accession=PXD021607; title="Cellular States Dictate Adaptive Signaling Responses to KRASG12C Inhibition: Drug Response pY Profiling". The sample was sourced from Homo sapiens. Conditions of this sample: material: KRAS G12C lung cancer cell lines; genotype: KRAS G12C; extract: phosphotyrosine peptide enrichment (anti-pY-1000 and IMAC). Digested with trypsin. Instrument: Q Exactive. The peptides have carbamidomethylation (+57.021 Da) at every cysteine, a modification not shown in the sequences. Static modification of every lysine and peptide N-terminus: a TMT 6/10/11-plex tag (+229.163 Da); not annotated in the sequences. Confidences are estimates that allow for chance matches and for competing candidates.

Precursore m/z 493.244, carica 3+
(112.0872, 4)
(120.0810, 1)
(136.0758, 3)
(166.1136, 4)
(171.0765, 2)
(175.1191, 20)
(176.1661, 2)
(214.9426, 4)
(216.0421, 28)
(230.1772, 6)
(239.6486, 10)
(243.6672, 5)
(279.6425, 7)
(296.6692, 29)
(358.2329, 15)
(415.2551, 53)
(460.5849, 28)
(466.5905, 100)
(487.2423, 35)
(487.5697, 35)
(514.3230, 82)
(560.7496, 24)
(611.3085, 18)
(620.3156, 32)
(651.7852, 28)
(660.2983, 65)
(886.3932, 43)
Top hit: QGVY(+79.97)ENFRR
Conf.: 99%
Elemental formula: C59[13C]4H98N18[15N]O20P
Calculated monoisotopic mass: 1476.7078 Da
Matched intensity: 61%
Cleavages seen: 7 of 8
Protein: Rho guanine nucleotide exchange factor TIAM1 (TIAM1, Q13009)
Protein's organism: Homo sapiens
Measured neutral mass: 1476.710 Da
Residues whose order the peaks leave open: Y4-E5
Explained peaks:
175.1191	y1
166.1136	y2^2
239.6486	y3^2
296.6692	y4^2
560.7496	y8^2
358.2329	b1
415.2551	b2
514.3230	b3
886.3932	b5
460.5849	p-H3PO4^3
487.2423	p-H2O^3
487.5697	p-NH3^3
112.0872	imm R-NH3
120.0810	imm F
136.0758	imm Y
216.0421	imm Y(ph)